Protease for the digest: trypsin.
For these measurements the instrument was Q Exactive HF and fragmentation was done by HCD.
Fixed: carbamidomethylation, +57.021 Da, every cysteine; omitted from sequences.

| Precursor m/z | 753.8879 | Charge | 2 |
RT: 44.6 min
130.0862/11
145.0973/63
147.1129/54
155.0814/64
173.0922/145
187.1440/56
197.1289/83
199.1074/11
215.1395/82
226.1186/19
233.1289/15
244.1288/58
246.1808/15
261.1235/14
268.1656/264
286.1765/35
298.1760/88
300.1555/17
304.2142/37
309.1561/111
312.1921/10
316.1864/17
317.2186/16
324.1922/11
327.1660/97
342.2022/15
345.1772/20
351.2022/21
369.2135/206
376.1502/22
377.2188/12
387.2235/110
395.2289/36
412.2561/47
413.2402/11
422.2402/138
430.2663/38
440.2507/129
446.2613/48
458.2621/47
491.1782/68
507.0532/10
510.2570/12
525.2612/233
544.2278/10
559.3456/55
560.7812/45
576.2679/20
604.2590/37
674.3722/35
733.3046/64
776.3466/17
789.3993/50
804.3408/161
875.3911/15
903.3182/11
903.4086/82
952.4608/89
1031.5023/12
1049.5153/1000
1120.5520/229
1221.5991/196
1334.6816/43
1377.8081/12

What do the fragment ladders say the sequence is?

Taking the precursor at m/z 753.8879 with its charge of 2+, we get a neutral mass of 1505.761 Da.

y series, C-terminal residue first, counted from water plus a proton (19.018):
y1 147.1129: +128.0951 = K
y2 246.1808: +99.0679 = V
y3 317.2186: +71.0378 = A
y4 446.2613: +129.0427 = E
y5 559.3456: +113.0843 = L/I
y6 674.3722: +115.0266 = D
y7 789.3993: +115.0271 = a gap consistent with D
y8 952.4608: +163.0615 = Y
y9 1049.5153: +97.0545 = P
y10 1120.5520: +71.0367 = A
y11 1221.5991: +101.0471 = T
y12 1334.6816: +113.0825 = L/I
Final y -> MH+: 172.09 = a gap consistent with A + T

b ladder from the N-terminus, baseline proton = 1.007:
b2 173.0922: +172.0849 = a gap consistent with A + T
b3 286.1765: +113.0843 = L/I
b4 387.2235: +101.0470 = T
b5 458.2621: +71.0386 = A

The steps fix [172.0849 Da]LTAPY[115.0271 Da]DLEAVK, where a mass stands for residues that they leave open. Read L as L or I.

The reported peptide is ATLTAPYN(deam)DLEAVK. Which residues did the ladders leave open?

AT accounts for the 172.0849 gap (calc. 172.085).
N(deam) accounts for the 115.0271 gap (calc. 115.027).
Peptide mass: 1505.761 Da (calculated).

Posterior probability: 99%
Peak assignments:
m/z 147.1129: y1
m/z 246.1808: y2
m/z 317.2186: y3
m/z 446.2613: y4
m/z 559.3456: y5
m/z 674.3722: y6
m/z 789.3993: y7
m/z 952.4608: y8
m/z 1049.5153: y9
m/z 525.2612: y9²⁺
m/z 1120.5520: y10
m/z 560.7812: y10²⁺
m/z 1221.5991: y11
m/z 1334.6816: y12
m/z 173.0922: b2
m/z 286.1765: b3
m/z 387.2235: b4
m/z 458.2621: b5
m/z 130.0862: y1-NH3
m/z 1031.5023: y9-H2O
m/z 155.0814: b2-H2O
m/z 268.1656: b3-H2O
m/z 369.2135: b4-H2O
m/z 440.2507: b5-H2O
m/z 145.0973: a2
m/z 430.2663: a5
m/z 187.1440: int TL-CO
m/z 197.1289: int TL-H2O
m/z 215.1395: int TL
m/z 233.1289: int PY-CO
m/z 261.1235: int PY
m/z 298.1760: int TLT-H2O
m/z 300.1555: int EAV
m/z 316.1864: int TLT
m/z 376.1502: int PYN(deam)
m/z 413.2402: int LEAV
m/z 491.1782: int PYN(deam)D
m/z 604.2590: int PYN(deam)DL
m/z 733.3046: int PYN(deam)DLE